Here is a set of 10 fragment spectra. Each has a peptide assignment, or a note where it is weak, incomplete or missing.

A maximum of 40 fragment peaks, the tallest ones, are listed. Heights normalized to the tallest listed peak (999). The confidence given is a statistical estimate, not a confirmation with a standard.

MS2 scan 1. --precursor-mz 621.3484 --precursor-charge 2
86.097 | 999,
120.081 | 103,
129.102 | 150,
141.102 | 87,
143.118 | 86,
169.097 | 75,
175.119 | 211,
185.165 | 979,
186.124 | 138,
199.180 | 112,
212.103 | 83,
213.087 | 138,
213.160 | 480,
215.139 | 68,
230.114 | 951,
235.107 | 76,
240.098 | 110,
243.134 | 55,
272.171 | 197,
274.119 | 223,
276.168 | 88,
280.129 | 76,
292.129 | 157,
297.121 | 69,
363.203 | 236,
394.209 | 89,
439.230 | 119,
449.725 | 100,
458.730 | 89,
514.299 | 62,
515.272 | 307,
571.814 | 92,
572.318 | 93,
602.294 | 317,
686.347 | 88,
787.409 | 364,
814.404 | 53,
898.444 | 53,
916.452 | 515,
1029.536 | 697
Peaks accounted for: 86.10 -> imm. L/I | 175.12 -> y1 | 185.17 -> a2 | 213.16 -> b2 | 215.14 -> IE-CO internal | 243.13 -> IE internal | 276.17 -> y2 | 394.21 -> y5++ | 439.23 -> y3 | 449.73 -> y6-H2O++ | 458.73 -> y6++ | 515.27 -> y7++ | 571.81 -> y8++ | 572.32 -> y8++ iso1 | 602.29 -> y4 | 787.41 -> y5 | 898.44 -> y6-H2O | 916.45 -> y6 | 1029.54 -> y7
Assignment: VIIEK[Carbamidomethyl]YYTR
Reliability: fair

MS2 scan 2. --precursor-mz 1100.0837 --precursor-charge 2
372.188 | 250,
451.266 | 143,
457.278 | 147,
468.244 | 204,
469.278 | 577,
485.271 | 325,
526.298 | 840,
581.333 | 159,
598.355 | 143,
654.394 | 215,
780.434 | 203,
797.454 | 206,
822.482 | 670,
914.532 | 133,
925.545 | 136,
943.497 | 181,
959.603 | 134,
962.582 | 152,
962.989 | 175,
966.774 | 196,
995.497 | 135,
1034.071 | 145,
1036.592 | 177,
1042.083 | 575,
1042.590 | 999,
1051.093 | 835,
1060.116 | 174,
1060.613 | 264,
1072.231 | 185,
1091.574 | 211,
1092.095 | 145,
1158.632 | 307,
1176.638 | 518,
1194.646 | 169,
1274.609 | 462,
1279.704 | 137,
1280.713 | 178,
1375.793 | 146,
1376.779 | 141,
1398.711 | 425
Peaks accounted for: 372.19 -> b4 | 451.27 -> y4-H2O | 457.28 -> a5 | 468.24 -> b5-NH3 | 469.28 -> y4 | 485.27 -> b5 | 526.30 -> y5 | 581.33 -> b6-NH3 | 598.36 -> b6 | 654.39 -> y6 | 780.43 -> b8-NH3 | 797.45 -> b8 | 822.48 -> y8 | 925.55 -> b9 | 962.99 -> b19++ | 1051.09 -> p-H3PO4++ | 1091.57 -> p-NH3++ | 1176.64 -> y12-H3PO4 | 1274.61 -> y12 | 1279.70 -> b13-H3PO4 | 1280.71 -> b13-H3PO4 iso1
Assignment: SLGNILQAKPTSS[Phospho]PAKGPPQK
Reliability: good
Alternative assignments: SLGNILQAKPTS[Phospho]SPAKGPPQK - speculative
These differ only in where the modification sits.
Intensity explained: 58%

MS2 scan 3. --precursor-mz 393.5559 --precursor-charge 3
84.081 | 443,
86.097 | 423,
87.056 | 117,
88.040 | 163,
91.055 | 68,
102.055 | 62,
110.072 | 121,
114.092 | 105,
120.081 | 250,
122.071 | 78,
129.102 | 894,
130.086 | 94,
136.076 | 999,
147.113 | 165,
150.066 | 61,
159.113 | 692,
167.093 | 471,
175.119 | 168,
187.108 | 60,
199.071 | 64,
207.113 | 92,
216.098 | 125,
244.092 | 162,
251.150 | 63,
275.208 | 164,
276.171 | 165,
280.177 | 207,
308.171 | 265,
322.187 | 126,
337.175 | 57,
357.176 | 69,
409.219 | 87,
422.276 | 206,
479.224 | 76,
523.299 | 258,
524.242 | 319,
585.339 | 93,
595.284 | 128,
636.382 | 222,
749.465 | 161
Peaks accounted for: 86.10 -> imm. L/I | 87.06 -> imm. N | 102.06 -> imm. E | 136.08 -> imm. Y | 159.11 -> a2 | 175.12 -> y1 | 187.11 -> b2 | 357.18 -> NEL internal | 523.30 -> y3 | 636.38 -> y4 | 749.47 -> y5
Assignment: SVNELIYK[Carbamidomethyl]R
Reliability: fair

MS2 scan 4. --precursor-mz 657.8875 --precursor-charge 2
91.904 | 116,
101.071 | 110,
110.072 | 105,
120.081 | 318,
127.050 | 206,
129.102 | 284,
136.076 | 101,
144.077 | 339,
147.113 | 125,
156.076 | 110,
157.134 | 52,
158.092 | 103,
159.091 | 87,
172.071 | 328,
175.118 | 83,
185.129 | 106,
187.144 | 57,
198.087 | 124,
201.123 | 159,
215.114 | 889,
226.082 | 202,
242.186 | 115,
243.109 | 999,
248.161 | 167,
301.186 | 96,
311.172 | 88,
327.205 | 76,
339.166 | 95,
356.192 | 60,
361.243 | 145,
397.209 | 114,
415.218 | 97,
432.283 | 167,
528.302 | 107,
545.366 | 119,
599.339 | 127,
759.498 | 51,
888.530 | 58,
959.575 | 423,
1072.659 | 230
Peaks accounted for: 129.10 -> y1-H2O | 144.08 -> a1 | 147.11 -> y1 | 157.13 -> AI-CO internal | 172.07 -> b1 | 185.13 -> AI internal | 215.11 -> a2 | 226.08 -> b2-NH3 | 243.11 -> b2 | 248.16 -> y2 | 339.17 -> b3-NH3 | 356.19 -> b3 | 361.24 -> y3 | 415.22 -> IAET internal | 432.28 -> y4 | 545.37 -> y5 | 759.50 -> y7 | 959.58 -> y9 | 1072.66 -> y10
Assignment: [Carbamidomethyl]-NAIAETIIALTK
Reliability: fair

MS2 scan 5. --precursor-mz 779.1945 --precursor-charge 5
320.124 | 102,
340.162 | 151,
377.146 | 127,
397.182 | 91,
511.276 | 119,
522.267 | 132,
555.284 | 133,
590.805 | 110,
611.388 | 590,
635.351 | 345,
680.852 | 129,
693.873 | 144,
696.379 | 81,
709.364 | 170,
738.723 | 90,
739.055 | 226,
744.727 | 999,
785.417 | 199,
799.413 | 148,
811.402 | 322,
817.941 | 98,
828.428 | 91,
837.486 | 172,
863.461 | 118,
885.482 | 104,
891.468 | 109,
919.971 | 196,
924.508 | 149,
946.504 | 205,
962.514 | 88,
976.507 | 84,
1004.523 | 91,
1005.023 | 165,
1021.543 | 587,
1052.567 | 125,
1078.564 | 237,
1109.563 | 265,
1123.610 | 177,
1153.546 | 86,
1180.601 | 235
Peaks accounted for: nothing assigned
Assignment: none found

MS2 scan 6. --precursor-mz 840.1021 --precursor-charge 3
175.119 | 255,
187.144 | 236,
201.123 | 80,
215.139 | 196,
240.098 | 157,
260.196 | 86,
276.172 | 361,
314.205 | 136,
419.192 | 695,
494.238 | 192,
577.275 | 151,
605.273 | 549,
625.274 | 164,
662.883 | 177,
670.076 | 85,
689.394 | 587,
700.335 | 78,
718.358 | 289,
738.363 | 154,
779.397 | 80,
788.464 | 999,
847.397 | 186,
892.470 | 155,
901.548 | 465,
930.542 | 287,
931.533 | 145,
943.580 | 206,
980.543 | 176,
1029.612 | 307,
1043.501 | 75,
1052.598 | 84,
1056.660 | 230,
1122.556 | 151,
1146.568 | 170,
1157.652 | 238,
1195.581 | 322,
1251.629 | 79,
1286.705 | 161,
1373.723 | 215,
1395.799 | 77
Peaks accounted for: 175.12 -> y1 | 187.14 -> TL-CO internal | 201.12 -> LS internal | 215.14 -> TL internal | 276.17 -> a2 | 314.21 -> TLV internal | 419.19 -> b3 | 577.28 -> a4 | 605.27 -> b4 | 689.39 -> y6 | 718.36 -> b5 | 788.46 -> y7 | 847.40 -> b6 | 892.47 -> y16-NH3++ | 901.55 -> y8 | 1029.61 -> y9 | 1157.65 -> y10 | 1286.71 -> y11
Assignment: [Carbamidomethyl]-VFDWIEANLSEQQIVSNTLVR
Reliability: fair

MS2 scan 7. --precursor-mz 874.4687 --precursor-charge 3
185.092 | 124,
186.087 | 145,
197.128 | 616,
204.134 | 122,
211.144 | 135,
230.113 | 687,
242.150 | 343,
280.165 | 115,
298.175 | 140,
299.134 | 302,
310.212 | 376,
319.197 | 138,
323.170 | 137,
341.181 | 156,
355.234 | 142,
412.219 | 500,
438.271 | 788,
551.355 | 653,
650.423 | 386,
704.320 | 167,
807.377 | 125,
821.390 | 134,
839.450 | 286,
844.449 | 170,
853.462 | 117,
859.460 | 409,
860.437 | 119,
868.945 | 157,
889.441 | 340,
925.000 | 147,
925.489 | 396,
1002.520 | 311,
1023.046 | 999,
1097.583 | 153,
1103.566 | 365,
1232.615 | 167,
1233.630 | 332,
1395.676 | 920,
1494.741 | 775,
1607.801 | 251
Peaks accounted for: 197.13 -> PV internal | 204.13 -> y2 | 211.14 -> IP internal | 230.11 -> b3 | 242.15 -> IQ internal | 280.17 -> SIP-H2O internal | 298.18 -> SIP internal | 310.21 -> IPV internal | 355.23 -> IQI internal | 438.27 -> PVIQ internal | 551.36 -> PVIQI internal | 650.42 -> PVIQIV internal | 704.32 -> y6 | 889.44 -> y7 | 925.00 -> y15++ | 1002.52 -> y8 | 1023.05 -> y17++ | 1103.57 -> y9 | 1232.62 -> y10 | 1395.68 -> y11 | 1494.74 -> y12
Assignment: TGAFSIPVIQIVYETLK[Carbamidomethyl]DQQEGK
Reliability: fair

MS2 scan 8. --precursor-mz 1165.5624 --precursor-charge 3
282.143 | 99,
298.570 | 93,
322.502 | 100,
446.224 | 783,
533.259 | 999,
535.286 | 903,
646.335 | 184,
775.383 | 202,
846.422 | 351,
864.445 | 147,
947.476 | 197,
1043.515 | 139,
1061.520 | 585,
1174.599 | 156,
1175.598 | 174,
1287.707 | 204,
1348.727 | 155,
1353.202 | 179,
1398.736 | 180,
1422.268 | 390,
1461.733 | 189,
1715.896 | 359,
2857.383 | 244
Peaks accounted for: 282.14 -> PPS internal | 446.22 -> y4 | 533.26 -> y5 | 646.34 -> y6 | 775.38 -> y7 | 846.42 -> y8 | 864.45 -> b9-H2O | 947.48 -> y9 | 1043.52 -> y10-H2O | 1061.52 -> y10 | 1174.60 -> y11 | 1175.60 -> y11 iso1 | 1398.74 -> y13-NH3
Assignment: DGPPSLTTIC[Carbamidomethyl]FYAFYNTEQLLNTAEISPDSK isolated at M+2
Reliability: good
Intensity explained: 60%

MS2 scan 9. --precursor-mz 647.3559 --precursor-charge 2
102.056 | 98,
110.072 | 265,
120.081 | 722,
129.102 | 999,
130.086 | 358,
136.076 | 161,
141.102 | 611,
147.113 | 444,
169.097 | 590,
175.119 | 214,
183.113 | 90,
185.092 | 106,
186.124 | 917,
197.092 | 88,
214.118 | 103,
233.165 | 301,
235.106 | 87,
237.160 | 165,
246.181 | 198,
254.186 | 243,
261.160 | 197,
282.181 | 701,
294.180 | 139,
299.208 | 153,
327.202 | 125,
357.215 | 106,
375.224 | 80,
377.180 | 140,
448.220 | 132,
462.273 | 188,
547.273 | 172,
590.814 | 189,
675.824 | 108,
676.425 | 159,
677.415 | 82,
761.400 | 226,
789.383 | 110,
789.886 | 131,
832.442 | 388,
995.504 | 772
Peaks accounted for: 102.06 -> imm. E | 129.10 -> y1-H2O | 130.09 -> y1-NH3 | 136.08 -> imm. Y | 147.11 -> y1 | 246.18 -> y2 | 282.18 -> b2-NH3 | 299.21 -> b2 | 357.22 -> y3-H2O | 375.22 -> y3 | 462.27 -> b3 | 547.27 -> y5 | 590.81 -> y10++ | 761.40 -> y7 | 832.44 -> y8 | 995.50 -> y9
Assignment: LK[Carbamidomethyl]YALTGDEVK
Reliability: fair
Alternative assignments: [Carbamidomethyl]-LKYALTGDEVK - speculative
These differ only in where the modification sits.

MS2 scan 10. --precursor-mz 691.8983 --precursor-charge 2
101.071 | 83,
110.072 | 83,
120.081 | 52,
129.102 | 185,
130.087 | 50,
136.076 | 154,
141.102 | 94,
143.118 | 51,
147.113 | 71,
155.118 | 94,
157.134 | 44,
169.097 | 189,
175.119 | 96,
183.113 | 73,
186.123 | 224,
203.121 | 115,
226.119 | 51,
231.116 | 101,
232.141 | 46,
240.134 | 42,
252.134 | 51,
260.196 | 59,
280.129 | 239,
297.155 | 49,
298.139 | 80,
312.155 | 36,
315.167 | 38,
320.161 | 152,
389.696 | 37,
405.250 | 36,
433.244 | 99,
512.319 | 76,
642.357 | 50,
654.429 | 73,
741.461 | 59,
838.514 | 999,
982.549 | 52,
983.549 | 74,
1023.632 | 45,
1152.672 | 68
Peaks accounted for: 175.12 -> y1 | 203.12 -> a2 | 231.12 -> b2 | 232.14 -> y2 | 297.16 -> EK[Carbamidomethyl]-H2O internal | 315.17 -> EK[Carbamidomethyl] internal | 512.32 -> y9++ | 642.36 -> y11++ | 654.43 -> y6 | 741.46 -> y7 | 838.51 -> y8 | 1023.63 -> y9 | 1152.67 -> y10
Assignment: VMEK[Carbamidomethyl]PSPLLVGR
Reliability: fair

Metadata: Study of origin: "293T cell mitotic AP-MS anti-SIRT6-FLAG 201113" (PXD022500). In terms of species, the sample is from Homo sapiens. Paclitaxel-arrested 293T cells lysed, anti-FLAG immunoprecipitation, SDS-PAGE, in-gel tryptic digestion; nano-LC C18 120 min gradient, Q Exactive HF-X DDA, ion trap CID MS/MS; Sequest HT/Proteome Discoverer and SAINT scoring. Sample conditions: strain: HEK293T; material: cells; treatment: paclitaxel (mitotic arrest); time: mitosis; medium: DMEM with 10% fetal bovine serum; extract: anti-FLAG immunoprecipitation, in-gel digest. Protein digestion was performed with trypsin. How were the ions fragmented? By HCD.